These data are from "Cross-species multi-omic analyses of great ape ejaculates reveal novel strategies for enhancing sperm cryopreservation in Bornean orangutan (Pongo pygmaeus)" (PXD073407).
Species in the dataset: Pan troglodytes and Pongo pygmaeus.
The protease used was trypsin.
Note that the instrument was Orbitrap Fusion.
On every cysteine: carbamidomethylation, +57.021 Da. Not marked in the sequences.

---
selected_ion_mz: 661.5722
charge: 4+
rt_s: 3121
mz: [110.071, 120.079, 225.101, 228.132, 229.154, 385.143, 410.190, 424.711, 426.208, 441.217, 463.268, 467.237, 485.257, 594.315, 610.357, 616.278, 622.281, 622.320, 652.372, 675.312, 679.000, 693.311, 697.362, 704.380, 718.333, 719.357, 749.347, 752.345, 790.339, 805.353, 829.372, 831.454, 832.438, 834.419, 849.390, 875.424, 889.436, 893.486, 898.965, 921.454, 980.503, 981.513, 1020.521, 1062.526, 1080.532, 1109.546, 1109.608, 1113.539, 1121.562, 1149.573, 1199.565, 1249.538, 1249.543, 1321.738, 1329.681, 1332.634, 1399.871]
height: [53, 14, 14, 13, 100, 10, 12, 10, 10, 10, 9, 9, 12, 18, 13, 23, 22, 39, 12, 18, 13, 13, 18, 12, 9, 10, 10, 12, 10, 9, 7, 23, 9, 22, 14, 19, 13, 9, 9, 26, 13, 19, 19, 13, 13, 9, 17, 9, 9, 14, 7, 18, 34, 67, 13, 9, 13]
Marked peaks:
  110.071 immonium H
  120.079 immonium F
  225.101 b2
  228.132 internal QV
  229.154 y2
  424.711 b7²⁺
  463.268 y4
  467.237 b4-H2O
  485.257 b4
  594.315 a5
  616.278 b11-H2O²⁺
  622.320 b5
  697.362 y6
  719.357 b6
  834.419 y7
  889.436 y16-H2O²⁺
  921.454 y8
  1020.521 y9
  1199.565 b21-NH3²⁺
  1249.543 b11
Peptide: HSLFHPEDTGQVFQVSHSFPHPL
Chance of being right: 99%
PTMs: none
Precursor mass error: -2.6 ppm
Matched intensity: 47%
Cleavages seen: 12 of 22
Neutral mass: 2642.260 Da
Cleavage: one end was not made by the enzyme
Order taken from the database: H1-S2, L3-F4, D8-Q11, V12-Q14, S18-F19, P20-H21, P22-L23